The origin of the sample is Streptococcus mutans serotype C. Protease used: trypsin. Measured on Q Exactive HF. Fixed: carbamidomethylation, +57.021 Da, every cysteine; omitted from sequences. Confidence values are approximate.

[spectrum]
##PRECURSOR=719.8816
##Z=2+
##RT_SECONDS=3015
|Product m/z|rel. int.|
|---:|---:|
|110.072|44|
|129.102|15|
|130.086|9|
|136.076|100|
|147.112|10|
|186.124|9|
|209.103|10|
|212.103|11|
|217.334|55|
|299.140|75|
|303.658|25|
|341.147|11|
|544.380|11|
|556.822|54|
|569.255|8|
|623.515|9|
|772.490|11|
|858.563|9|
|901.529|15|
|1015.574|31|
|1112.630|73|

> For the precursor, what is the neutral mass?
The value is 1437.749 Da, the product of (m/z − 1.00728) and 2.

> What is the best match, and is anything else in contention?
YYPNELDLVGKK
Estimated probability: 0.99

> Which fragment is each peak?
147.112 is y(1), 544.380 is y(5), 772.490 is y(7), 901.529 is y(8), 1015.574 is y(9), 1112.630 is y(10), 556.822 is y(10)++, 129.102 is y(1)-H2O, 130.086 is y(1)-NH3, 299.140 is a(2), 186.124 is int. GK, 212.103 is int. PN, 341.147 is int. PNE, 569.255 is int. PNELD, 136.076 is immonium Y

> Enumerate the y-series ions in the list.
y1, y5, y7, y8, y9 and y10.

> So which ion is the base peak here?
m/z 136.076, ion immonium Y, the immonium ion of tyrosine.